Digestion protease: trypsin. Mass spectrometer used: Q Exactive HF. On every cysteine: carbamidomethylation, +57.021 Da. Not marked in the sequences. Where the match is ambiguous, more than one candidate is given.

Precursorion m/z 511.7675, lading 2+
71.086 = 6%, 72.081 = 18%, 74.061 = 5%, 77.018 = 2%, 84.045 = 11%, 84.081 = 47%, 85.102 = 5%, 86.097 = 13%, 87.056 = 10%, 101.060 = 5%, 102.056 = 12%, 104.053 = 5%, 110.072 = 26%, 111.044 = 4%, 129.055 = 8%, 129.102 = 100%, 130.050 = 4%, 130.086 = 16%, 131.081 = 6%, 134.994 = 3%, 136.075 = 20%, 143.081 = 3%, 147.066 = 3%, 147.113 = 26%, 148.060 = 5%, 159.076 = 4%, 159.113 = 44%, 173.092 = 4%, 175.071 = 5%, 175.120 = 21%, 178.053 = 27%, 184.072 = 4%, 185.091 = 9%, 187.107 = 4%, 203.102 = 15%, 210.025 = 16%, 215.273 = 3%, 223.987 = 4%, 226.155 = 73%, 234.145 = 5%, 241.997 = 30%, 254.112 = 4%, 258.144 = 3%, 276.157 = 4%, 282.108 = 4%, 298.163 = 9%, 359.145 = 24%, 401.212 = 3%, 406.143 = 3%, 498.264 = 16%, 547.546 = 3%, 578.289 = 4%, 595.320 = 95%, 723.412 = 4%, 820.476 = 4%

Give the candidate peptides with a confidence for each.
DSPKPPPER (confident)

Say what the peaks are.
84.045 (imm. E-H2O) | 84.081 (imm. K-NH3) | 102.056 (imm. E) | 175.071 (a2) | 175.120 (y1) | 282.108 (b3-H2O) | 298.163 (y5++) | 401.212 (y3) | 498.264 (y4) | 578.289 (y5-NH3) | 595.320 (y5) | 723.412 (y6) | 820.476 (y7)

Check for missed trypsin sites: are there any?
The peptide contains none.

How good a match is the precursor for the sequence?
Compared with the calculated m/z (511.7669), the error amounts to +1.2 ppm.

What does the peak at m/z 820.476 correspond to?
m/z 820.476 is y7: the last 7 residues (PKPPPER), charge 1+.